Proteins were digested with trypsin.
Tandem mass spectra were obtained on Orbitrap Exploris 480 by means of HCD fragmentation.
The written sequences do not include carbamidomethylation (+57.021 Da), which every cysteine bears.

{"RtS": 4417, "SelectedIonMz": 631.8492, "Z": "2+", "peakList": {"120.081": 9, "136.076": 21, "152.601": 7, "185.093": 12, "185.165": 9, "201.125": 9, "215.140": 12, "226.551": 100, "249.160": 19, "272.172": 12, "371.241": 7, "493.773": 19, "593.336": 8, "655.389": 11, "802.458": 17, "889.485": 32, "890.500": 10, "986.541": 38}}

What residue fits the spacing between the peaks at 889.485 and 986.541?
Measured gap 97.056 versus residue mass 97.053: a match to proline (P).

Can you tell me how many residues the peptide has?
Residues: 11.

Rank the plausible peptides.
IYPSFGNLVPR (prob. 99%)

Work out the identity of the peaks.
120.081  immonium F
136.076  immonium Y
185.093  internal PS
249.160  a2
272.172  y2
371.241  y3
493.773  y9^2+
655.389  y6
802.458  y7
889.485  y8
986.541  y9

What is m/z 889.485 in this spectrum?
The signal at m/z 889.485 corresponds to y8, namely the last 8 residues (SFGNLVPR), charge 1+.